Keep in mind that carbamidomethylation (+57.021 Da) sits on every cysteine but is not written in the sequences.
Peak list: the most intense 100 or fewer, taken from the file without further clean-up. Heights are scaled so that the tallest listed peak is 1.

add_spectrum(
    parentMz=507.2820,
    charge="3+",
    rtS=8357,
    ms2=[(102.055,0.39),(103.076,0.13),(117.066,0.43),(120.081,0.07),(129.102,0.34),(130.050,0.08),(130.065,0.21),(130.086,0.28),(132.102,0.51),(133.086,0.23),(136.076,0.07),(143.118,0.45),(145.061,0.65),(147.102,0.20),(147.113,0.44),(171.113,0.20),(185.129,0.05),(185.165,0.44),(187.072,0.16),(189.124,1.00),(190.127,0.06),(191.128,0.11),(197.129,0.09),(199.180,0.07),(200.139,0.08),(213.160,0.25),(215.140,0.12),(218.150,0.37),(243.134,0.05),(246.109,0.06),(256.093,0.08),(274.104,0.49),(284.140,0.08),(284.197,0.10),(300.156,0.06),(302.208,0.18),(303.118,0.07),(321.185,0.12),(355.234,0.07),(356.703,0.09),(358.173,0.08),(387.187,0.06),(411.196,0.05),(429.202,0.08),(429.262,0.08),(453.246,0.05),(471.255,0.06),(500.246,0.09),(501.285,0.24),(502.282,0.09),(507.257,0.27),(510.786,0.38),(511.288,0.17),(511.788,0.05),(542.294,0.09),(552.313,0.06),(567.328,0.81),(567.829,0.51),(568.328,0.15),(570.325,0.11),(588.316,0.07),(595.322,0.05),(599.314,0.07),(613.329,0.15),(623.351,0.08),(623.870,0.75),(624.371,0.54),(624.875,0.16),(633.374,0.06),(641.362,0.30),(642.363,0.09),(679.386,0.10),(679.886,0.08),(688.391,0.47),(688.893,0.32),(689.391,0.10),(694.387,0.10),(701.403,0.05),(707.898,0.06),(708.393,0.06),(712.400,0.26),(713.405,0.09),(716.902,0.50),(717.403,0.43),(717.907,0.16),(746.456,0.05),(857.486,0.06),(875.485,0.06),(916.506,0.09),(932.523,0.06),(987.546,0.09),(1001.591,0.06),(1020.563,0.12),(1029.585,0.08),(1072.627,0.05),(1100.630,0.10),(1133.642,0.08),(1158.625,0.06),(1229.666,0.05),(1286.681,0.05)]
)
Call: SGEILYRISPWAK [almost certain]
Formula: C71H110N18O19
Theoretical neutral mass: 1518.8195 Da
Mass error: +3.1 ppm
Cleavages seen: 10 of 12
Taxon: Homo sapiens
Precursor neutral mass: 1518.824 Da
Peak assignments: 567.33 = y9++; 623.87 = y10++; 145.06 = b2; 624.37 = y10++ isotope; 567.83 = y9++ isotope; 716.90 = y12++; 274.10 = b3; 688.39 = y11++; 147.11 = y1; 117.07 = a2; 717.40 = y12++ isotope; 102.06 = immonium E; 510.79 = y8++; 218.15 = y2; 129.10 = y1-H2O; 688.89 = y11++ isotope; 130.09 = y1-NH3; 501.29 = y4; 511.29 = y8++ isotope; 187.07 = GE internal; 624.88 = y10++ 2nd isotope; 717.91 = y12++ 2nd isotope; 568.33 = y9++ 2nd isotope; 215.14 = EI-CO internal; 1020.56 = y8; 679.39 = y11-H2O++; 689.39 = y11++ 2nd isotope; 284.14 = PW internal; 200.14 = y2-H2O; 679.89 = y11-H2O++ isotope; 1133.64 = y9; 256.09 = b3-H2O; 136.08 = immonium Y; 588.32 = y5; 932.52 = b8; 707.90 = y12-H2O++; 246.11 = a3; 387.19 = b4; 300.16 = GEI internal; 243.13 = EI internal; 701.40 = y6; 511.79 = y8++ 2nd isotope

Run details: Organism(s): Homo sapiens. Peptides were produced with trypsin as the protease. Method used for fragmentation: HCD.